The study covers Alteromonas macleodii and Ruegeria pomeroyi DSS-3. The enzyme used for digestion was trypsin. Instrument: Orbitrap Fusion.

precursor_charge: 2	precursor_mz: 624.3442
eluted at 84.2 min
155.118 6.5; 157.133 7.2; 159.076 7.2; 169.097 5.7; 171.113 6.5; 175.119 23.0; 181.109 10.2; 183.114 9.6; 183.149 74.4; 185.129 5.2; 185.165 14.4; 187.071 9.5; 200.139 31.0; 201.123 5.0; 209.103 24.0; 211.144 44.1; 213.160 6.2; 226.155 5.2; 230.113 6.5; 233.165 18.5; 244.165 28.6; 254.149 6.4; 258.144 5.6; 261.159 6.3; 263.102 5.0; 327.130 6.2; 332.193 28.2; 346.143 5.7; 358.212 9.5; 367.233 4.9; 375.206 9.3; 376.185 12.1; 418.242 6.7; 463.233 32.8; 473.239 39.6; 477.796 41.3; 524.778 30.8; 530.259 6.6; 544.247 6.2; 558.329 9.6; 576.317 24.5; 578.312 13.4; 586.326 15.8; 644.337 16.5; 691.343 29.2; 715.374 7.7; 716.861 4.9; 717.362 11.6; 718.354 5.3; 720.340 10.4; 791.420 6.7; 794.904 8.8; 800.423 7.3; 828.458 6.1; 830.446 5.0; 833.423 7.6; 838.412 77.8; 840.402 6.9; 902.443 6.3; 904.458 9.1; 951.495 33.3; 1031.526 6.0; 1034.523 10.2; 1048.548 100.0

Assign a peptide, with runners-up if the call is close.
AKPLFDIMGQK
Estimated probability: 99%
Close rivals: none close

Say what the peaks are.
y9 at 1048.548 | y7 at 838.412 | int(PLFD) at 473.239 | y8 at 951.495 | y4 at 463.233 | b2 at 200.139 | y9 2+ at 524.778 | y6 at 691.343 | y3 at 332.193 | y5 at 576.317 | int(PLFDI) at 586.326 | int(LFD) at 376.185 | int(PLFDIM) at 717.362 | b2-NH3 at 183.114 | int(PLF) at 358.212 | y9-NH3 at 1031.526 | y2-NH3 at 258.144
Likely co-fragmented peptide: FLADPDHTDRLDHMLAPETAAR (4+), giving y1 at 175.119 | b2 at 261.159 | y4 at 418.242 | y6 at 644.337 | y7 at 715.374 | y8 at 828.458